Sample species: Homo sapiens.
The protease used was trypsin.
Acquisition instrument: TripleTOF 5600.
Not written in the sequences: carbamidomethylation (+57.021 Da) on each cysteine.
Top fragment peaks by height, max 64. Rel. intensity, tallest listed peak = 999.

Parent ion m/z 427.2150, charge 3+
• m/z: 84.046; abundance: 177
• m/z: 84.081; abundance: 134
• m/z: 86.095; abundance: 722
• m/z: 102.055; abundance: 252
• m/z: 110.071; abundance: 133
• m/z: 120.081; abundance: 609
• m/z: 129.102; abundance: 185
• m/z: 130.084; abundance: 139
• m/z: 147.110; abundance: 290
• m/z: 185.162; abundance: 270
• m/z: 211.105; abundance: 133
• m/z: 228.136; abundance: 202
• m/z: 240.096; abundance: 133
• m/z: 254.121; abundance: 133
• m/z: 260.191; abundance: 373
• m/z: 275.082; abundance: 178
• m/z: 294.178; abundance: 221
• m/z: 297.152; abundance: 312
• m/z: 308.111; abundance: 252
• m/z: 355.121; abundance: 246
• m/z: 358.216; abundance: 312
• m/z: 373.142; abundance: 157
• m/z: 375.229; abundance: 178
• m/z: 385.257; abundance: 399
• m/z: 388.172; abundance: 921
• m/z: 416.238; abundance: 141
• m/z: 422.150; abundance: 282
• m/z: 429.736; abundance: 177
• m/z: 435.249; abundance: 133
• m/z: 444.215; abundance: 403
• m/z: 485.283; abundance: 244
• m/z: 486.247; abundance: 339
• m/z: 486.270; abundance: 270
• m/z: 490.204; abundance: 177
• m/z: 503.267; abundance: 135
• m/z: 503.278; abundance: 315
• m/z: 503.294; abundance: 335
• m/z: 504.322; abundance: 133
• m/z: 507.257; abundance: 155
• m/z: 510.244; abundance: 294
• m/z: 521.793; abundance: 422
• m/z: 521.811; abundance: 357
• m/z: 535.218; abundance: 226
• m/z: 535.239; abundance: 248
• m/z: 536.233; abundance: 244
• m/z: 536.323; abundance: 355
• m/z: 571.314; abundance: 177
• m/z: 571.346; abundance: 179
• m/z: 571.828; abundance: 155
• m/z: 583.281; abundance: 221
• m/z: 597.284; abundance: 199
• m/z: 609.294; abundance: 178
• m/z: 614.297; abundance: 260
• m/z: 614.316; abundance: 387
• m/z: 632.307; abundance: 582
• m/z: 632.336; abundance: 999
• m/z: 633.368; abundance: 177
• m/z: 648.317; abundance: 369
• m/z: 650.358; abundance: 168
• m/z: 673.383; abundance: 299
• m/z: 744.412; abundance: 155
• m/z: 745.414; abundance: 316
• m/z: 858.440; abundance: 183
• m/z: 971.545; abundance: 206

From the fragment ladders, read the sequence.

The neutral mass calculated from the precursor m/z 427.2150 and charge 3+ is 1278.623 Da.

y series, C-terminal residue first, counted from water plus a proton (19.018):
y1 147.110: +128.092 = K
y3 375.229: +228.119 = a gap, perhaps D + L/I, or E + V
y4 503.278: +128.049 = Q
y5 632.336: +129.058 = E
y6 745.414: +113.078 = L/I
Step from the final y ion to the whole peptide (MH+): 534.22 = a gap that this step does not resolve

b series, read from the N-terminus, starting from a proton (1.007):
b2 228.136: +227.129 = a gap, perhaps A + R, or L/I + N, or Q + V
b3 388.172: +160.036 = C(+57.02)
b4 535.239: +147.067 = F
b5 648.317: +113.078 = L/I

These steps get as far as {227.129}CFLEQ{228.119}K, leaving the gaps open. L is written for L/I.

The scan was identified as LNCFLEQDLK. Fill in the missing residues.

The gap of 227.129 is LN, calculated 227.127.
The gap of 228.119 is DL, calculated 228.111.
Peptide mass: 1278.628 Da (calculated).

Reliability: 99%
Assigned peaks:
147.110  y1 +K
375.229  y3 +DL
503.278  y4 +Q
632.336  y5 +E
745.414  y6 +L
228.136  b2 +LN
388.172  b3 +C
535.239  b4 +F
648.317  b5 +L
129.102  y1-H2O
130.084  y1-NH3
485.283  y4-H2O
486.247  y4-NH3
614.316  y5-H2O
211.105  b2-NH3
422.150  internal-NCF
84.046  imm(E-H2O)
84.081  imm(K-NH3)
86.095  imm(L/I)
102.055  imm(E)
120.081  imm(F)